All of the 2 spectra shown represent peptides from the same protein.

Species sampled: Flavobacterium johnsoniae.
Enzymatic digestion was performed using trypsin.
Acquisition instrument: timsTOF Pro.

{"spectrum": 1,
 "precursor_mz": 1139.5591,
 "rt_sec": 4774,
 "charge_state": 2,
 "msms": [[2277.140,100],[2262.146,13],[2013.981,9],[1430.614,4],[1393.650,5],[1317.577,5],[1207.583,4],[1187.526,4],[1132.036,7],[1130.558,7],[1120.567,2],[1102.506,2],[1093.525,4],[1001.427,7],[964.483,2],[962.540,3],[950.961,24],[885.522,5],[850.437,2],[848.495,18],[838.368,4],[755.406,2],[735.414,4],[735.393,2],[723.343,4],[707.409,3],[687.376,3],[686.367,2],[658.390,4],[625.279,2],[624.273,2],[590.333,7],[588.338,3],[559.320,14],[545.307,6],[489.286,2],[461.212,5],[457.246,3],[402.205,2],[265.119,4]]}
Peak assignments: 265.119 -> b2, 457.246 -> b4-H2O, 461.212 -> y4, 588.338 -> b5, 624.273 -> y5, 707.409 -> a6, 723.343 -> y6, 735.414 -> b6, 838.368 -> y7, 848.495 -> b7, 950.961 -> y16^2, 962.540 -> b8, 1001.427 -> y8, 1130.558 -> parent-H2O^2, 1187.526 -> y10, 1430.614 -> y12, 2013.981 -> y17
Likeliest peptide: TYLPIFINESVYDVYGDNR (firm, 99%)
Likely also present: IGFQVLNLWNENYQPVTSR (2+, m/z 1139.59): 545.307 -> b5, 559.320 -> y5, 658.390 -> b6, 687.376 -> y6, 850.437 -> y7, 885.522 -> b8, 964.483 -> y8, 1093.525 -> y9, 1393.650 -> y11

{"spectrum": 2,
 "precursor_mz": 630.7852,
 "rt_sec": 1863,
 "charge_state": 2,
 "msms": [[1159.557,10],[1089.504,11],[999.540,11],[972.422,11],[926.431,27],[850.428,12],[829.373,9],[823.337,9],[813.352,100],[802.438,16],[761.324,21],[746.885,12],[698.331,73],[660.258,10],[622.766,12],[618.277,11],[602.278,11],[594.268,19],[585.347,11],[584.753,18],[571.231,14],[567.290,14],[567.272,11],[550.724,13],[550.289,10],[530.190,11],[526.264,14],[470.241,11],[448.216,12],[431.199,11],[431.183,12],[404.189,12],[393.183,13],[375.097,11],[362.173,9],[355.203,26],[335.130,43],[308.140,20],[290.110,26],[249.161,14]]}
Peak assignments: 335.130 -> b3, 355.203 -> y3, 431.199 -> b4-NH3, 448.216 -> b4, 470.241 -> y4, 567.290 -> y5, 602.278 -> y10^2, 698.331 -> y6, 813.352 -> y7, 926.431 -> y8, 1089.504 -> y9
Likeliest peptide: GNYLDMPDAHK (firm, 99%)

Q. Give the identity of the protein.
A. CarboxypepD_reg-like domain-containing protein (SAMN05444388_101465, A0A1M5GLI3).

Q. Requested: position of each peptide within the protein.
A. TYLPIFINESVYDVYGDNR (193-211), GNYLDMPDAHK (820-830).

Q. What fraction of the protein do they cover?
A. Coverage: 30 of 841 residues, 4%.